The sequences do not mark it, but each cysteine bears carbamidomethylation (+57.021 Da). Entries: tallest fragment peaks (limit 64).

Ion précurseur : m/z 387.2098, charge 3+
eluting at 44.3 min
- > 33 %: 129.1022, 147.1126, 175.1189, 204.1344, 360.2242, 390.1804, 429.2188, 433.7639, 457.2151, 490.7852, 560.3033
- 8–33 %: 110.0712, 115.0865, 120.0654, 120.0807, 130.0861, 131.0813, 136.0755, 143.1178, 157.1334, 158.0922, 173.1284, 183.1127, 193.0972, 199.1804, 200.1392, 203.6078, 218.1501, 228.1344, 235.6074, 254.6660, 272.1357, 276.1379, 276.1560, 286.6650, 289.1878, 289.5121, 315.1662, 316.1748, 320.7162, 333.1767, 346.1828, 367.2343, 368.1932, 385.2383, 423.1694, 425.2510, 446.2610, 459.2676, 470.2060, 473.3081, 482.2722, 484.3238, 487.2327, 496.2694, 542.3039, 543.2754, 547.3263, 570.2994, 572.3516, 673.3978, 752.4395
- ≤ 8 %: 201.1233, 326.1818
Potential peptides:
- M[Oxidation]KNPLNLEGK 0.99
Molecular formula: C49H86N14O16S | Calculated mass: 1158.6067 Da | Error: +0.8 ppm | Bonds covered: 8 of 9 | Measured neutral mass: 1158.608 Da
Ion assignments: 147.1126 is y1, 204.1344 is y2, 333.1767 is y3, 446.2610 is y4, 560.3033 is y5, 276.1379 is b2, 390.1804 is b3, 487.2327 is b4, 129.1022 is y1-H2O, 130.0861 is y1-NH3, 315.1662 is y3-H2O, 543.2754 is y5-NH3, 326.1818 is b3-CH4SO, 470.2060 is b4-NH3, 235.6074 is b4-NH3++

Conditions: The protease used was trypsin. MS/MS on Orbitrap Exploris 480, fragmentation by HCD.